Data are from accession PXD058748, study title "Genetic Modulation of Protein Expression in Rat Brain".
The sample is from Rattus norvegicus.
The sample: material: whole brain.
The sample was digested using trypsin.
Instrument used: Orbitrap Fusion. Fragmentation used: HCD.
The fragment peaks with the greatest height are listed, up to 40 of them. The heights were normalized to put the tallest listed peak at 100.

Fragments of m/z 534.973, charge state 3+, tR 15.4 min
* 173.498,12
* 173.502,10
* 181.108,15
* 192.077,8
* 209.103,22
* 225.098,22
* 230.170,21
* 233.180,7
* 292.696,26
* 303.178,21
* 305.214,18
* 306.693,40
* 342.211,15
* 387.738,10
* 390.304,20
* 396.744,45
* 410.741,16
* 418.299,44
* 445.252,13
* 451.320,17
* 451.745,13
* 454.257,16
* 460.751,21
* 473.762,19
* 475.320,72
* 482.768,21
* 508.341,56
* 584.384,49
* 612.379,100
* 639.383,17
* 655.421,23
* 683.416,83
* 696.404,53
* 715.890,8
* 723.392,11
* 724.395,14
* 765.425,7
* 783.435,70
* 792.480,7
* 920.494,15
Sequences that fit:
1. [TMTpro]-IGHAHSGMGK[TMTpro] (confidence 99%)
Modifications: a TMTpro tag on the N-terminus and a TMTpro tag on K10 | Theoretical neutral mass: 1601.8957 Da | Intensity explained: 81% | Bond coverage: 9 of 9 | Protein: Synapsin-2 (Syn2, Q63537) | Observed mass: 1601.897 Da
Peaks accounted for:
y1: 451.320
y2: 508.341
y3: 639.383
y4: 696.404
y5: 783.435
y6: 920.494
y6^2: 460.751
b1: 418.299
b2: 475.320
b3: 612.379
b3^2: 306.693
b4: 683.416
b4^2: 342.211
b5^2: 410.741
b6^2: 454.257
b7^2: 482.768
y5-H2O: 765.425
y6-H2O^2: 451.745
b6-H2O^2: 445.252
b7-H2O^2: 473.762
a1: 390.304
a3: 584.384
a4: 655.421
internal-HA-CO: 181.108
internal-HA: 209.103
internal-HS: 225.098
intact tag: 305.214